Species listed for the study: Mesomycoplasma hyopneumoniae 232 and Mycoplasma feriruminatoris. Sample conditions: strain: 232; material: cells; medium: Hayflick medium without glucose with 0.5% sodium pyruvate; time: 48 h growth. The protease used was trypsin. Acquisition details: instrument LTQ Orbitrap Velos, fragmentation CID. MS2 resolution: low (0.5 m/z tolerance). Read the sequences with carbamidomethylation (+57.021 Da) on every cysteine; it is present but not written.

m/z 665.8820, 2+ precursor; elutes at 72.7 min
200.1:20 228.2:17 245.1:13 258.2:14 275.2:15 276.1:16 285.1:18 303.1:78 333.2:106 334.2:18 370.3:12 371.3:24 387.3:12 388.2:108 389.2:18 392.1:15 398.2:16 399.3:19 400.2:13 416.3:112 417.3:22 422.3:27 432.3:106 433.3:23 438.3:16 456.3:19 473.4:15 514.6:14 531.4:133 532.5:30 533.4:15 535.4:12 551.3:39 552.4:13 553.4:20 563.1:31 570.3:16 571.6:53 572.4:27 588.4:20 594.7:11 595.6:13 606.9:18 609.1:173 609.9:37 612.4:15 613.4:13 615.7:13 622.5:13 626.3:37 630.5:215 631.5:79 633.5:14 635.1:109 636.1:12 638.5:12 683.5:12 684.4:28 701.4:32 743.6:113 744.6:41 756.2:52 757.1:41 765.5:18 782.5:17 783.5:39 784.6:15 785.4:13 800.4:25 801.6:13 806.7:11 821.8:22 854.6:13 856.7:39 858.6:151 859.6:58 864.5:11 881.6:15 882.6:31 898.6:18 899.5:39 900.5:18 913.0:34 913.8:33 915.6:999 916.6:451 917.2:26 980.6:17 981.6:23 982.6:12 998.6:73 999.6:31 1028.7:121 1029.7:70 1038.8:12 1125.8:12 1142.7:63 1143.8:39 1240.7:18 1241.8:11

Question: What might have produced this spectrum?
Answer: {"TSNIGDIVVVSVK": "secure"}

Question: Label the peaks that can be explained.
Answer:
b3+: 303.1
y3+: 333.2
a4+: 388.2
b4+: 416.3
b4+ isotope: 417.3
y4+: 432.3
y4+ isotope: 433.3
y5+: 531.4
y5+ isotope: 532.5
y6+: 630.5
y6+ isotope: 631.5
b7-NH3+: 684.4
b7+: 701.4
y7+: 743.6
y7+ isotope: 744.6
b8-NH3+: 783.5
b8-NH3+ isotope: 784.6
b8+: 800.4
b8+ isotope: 801.6
y8+: 858.6
y8+ isotope: 859.6
b9-NH3+: 882.6
b9+: 899.5
b9+ isotope: 900.5
y9+: 915.6
y9+ isotope: 916.6
b10-NH3+: 981.6
b10-NH3+ isotope: 982.6
b10+: 998.6
b10+ isotope: 999.6
y10+: 1028.7
y10+ isotope: 1029.7
y11+: 1142.7
y11+ isotope: 1143.8

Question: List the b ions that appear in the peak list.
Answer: b3, b4, b7, b8, b9 and b10.